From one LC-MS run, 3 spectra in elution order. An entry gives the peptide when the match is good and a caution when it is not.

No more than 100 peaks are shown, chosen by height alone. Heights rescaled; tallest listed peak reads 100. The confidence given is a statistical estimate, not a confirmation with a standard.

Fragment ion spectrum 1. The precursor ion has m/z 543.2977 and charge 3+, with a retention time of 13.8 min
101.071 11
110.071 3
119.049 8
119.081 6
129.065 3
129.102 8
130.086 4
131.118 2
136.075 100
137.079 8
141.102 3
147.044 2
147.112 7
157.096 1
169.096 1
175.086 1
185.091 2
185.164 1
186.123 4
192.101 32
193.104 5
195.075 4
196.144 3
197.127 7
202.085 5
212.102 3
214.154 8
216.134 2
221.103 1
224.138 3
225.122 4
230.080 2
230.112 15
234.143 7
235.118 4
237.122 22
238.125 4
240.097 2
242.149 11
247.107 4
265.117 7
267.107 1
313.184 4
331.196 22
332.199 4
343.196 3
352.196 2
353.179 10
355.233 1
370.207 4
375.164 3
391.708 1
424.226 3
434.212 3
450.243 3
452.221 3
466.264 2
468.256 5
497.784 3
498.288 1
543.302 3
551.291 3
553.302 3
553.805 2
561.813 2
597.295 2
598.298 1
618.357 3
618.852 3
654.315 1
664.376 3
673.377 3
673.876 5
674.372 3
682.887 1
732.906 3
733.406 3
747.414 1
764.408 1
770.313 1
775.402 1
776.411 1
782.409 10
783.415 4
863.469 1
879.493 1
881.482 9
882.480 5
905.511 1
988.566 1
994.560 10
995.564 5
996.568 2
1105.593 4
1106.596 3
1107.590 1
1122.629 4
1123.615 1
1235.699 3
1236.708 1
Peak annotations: 147.112 y1 +K | 234.143 y2 +S | 331.196 y3 +P | 468.256 y4 +H | 597.295 y5 +E | 782.409 y6 +K(cam) | 391.708 y6^2+ | 881.482 y7 +V | 994.560 y8 +L | 497.784 y8^2+ | 1122.629 y9 +Q | 561.813 y9^2+ | 1235.699 y10 +L | 618.357 y10^2+ | 732.906 y12^2+ +TQ | 265.117 b2 +YT | 129.102 y1-18 | 130.086 y1-17 | 216.134 y2-18 | 313.184 y3-18 | 157.096 y3-18^2+ | 450.243 y4-18 | 764.408 y6-18 | 863.469 y7-18 | 1105.593 y9-17 | 553.302 y9-17^2+ | 673.377 y11-18^2+ | 673.876 y11-17^2+ | 247.107 b2-18 | 375.164 b3-18 | 237.122 a2 | 185.091 int PS | 212.102 int TQ-18 | 214.154 int QL-28 | 230.112 int TQ | 235.118 int HP | 242.149 int QL | 267.107 int EH | 343.196 int TQL | 355.233 int LQL | 370.207 int QLQ | 434.212 int K(cam)EH-18 | 452.221 int K(cam)EH | 551.291 int VK(cam)EH | 101.071 imm Q | 110.071 imm H | 136.075 imm Y | 137.079 imm Y iso1 | 238.125 a2 iso1 | 332.199 y3 iso1 | 498.288 y8^2+ iso1 | 553.805 y9-17^2+ iso1 | 598.298 y5 iso1 | 674.372 y11-17^2+ iso1 | 733.406 y12^2+ iso1 | 783.415 y6 iso1 | 882.480 y7 iso1 | 995.564 y8 iso1 | 996.568 y8 iso2 | 1106.596 y9-17 iso1 | 1107.590 y9-17 iso2 | 1236.708 y10 iso1
Sequences that fit: {"YTQLQLVK(cam)EHPSK": "about even", "YTQLQLVKE(cam)HPSK": "less likely"}

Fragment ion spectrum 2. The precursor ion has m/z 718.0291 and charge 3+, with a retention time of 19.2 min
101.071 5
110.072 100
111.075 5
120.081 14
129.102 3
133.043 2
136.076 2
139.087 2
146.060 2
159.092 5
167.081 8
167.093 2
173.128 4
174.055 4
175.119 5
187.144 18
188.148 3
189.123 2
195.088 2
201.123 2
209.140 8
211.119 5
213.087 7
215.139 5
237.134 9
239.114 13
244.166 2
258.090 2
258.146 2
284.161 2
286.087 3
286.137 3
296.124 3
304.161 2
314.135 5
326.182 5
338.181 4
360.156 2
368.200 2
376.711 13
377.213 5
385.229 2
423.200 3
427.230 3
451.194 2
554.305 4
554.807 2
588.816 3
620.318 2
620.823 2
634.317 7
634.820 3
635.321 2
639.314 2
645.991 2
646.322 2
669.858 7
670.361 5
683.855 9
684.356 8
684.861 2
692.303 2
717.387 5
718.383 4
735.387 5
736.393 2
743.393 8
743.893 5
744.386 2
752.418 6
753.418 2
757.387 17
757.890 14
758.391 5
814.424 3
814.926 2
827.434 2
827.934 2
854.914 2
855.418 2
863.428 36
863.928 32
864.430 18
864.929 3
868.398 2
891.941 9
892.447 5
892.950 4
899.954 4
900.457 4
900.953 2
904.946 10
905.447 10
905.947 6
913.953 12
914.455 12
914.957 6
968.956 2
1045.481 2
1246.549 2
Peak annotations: 189.123 y2 +VA | 326.182 y3 +H | 427.230 y4 +T | 639.314 y6 +PD | 1045.481 y9 +C(cam)VF | 752.418 b7 | 376.711 b7^2+ | 554.305 b10^2+ +QVQ | 634.317 b11^2+ +C(cam) | 683.855 b12^2+ +V | 757.387 b13^2+ +F | 863.428 b15^2+ +PD | 913.953 b16^2+ +T | 735.387 b7-17 | 368.200 b7-17^2+ | 854.914 b15-17^2+ | 904.946 b16-18^2+ | 209.140 int HV-28 | 211.119 int TH-28 | 213.087 int PD | 237.134 int HV | 239.114 int TH | 296.124 int PDT-18 | 314.135 int PDT | 338.181 int THV | 360.156 int FPD | 451.194 int PDTH | 101.071 imm Q | 110.072 imm H | 120.081 imm F | 133.043 imm C(cam) | 111.075 imm H iso1 | 377.213 b7^2+ iso1 | 554.807 b10^2+ iso1 | 634.820 b11^2+ iso1 | 635.321 b11^2+ iso2 | 684.356 b12^2+ iso1 | 684.861 b12^2+ iso2 | 736.393 b7-17 iso1 | 753.418 b7 iso1 | 757.890 b13^2+ iso1 | 758.391 b13^2+ iso2 | 855.418 b15-17^2+ iso1 | 863.928 b15^2+ iso1 | 864.430 b15^2+ iso2 | 864.929 b15^2+ iso3 | 905.447 b16-18^2+ iso1 | 905.947 b16-18^2+ iso2 | 914.455 b16^2+ iso1 | 914.957 b16^2+ iso2
Sequences that fit: {"RGGRPLDQVQC(cam)VFPDTHVA": "highly likely"}
Theoretical neutral mass: 2151.0644 Da
Mass error: +0.5 ppm
Intensity explained: 72%
Protein's organism: Mus musculus
Order not shown by the fragments: R1-D7, Q8-Q10, P14-D15, V18-A19

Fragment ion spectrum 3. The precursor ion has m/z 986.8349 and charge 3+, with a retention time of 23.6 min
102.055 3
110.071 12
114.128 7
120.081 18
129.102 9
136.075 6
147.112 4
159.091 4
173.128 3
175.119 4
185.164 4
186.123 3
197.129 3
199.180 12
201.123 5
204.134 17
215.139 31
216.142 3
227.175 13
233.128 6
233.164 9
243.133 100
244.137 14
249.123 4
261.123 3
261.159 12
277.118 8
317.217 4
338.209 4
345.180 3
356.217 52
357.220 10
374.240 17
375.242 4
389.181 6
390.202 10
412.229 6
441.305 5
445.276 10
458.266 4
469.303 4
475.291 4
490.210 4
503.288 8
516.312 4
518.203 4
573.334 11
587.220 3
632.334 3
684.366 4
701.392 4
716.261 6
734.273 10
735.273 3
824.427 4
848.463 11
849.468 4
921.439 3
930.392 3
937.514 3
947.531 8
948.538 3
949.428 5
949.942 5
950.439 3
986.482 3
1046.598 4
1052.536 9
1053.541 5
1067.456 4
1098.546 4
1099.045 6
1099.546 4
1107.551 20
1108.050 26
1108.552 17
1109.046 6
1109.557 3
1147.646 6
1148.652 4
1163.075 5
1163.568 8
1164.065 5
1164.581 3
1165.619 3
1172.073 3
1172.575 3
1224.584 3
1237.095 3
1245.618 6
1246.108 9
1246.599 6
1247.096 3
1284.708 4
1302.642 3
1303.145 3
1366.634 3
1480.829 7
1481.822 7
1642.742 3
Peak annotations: 147.112 y1 +K | 204.134 y2 +G | 317.217 y3 +I | 374.240 y4 +G | 445.276 y5 +A | 516.312 y6 +A | 573.334 y7 +G | 701.392 y8 +Q | 848.463 y9 +F | 947.531 y10 +V | 1046.598 y11 +V | 1147.646 y12 +T | 1284.708 y13 +H | 1480.829 y15 +PV | 1107.551 y22^2+ | 1172.073 y23^2+ +E | 243.133 b2 +LE | 356.217 b3 +L | 469.303 b4 +L | 129.102 y1-18 | 186.123 y2-18 | 684.366 y8-17 | 1098.546 y22-18^2+ | 1163.075 y23-18^2+ | 1237.095 y24-17^2+ | 338.209 b3-18 | 215.139 a2 | 441.305 a4 | 173.128 int TV-28 | 197.129 int PV | 199.180 int LL-28 | 201.123 int TV | 227.175 int LL | 233.164 int LF-28 | 249.123 int FE-28 | 261.159 int LF | 277.118 int FE | 390.202 int LFE | 503.288 int ELLF | 518.203 int PED(-h2o)GH | 102.055 imm E | 110.071 imm H | 120.081 imm F | 216.142 a2 iso1 | 244.137 b2 iso1 | 357.220 b3 iso1 | 375.242 y4 iso1 | 849.468 y9 iso1 | 948.538 y10 iso1 | 1099.045 y22-18^2+ iso1 | 1099.546 y22-18^2+ iso2 | 1108.050 y22^2+ iso1 | 1108.552 y22^2+ iso2 | 1109.046 y22^2+ iso3 | 1148.652 y12 iso1 | 1163.568 y23-18^2+ iso1 | 1164.065 y23-18^2+ iso2 | 1172.575 y23^2+ iso1 | 1481.822 y15 iso1
Sequences that fit: {"LELLFEPED(-h2o)GHSEPVHTVVFQGAAGIGK": "about even", "LELLFEPEDGHS(-h2o)EPVHTVVFQGAAGIGK": "less likely", "LELLFEPEDGHSE(-h2o)PVHTVVFQGAAGIGK": "less likely", "LELLFEPE(-h2o)DGHSEPVHTVVFQGAAGIGK": "less likely"}
Protein's organism: Mus musculus

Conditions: Source organism: Mus musculus. Digested with trypsin. Instrument: Q Exactive HF; fragmentation: HCD.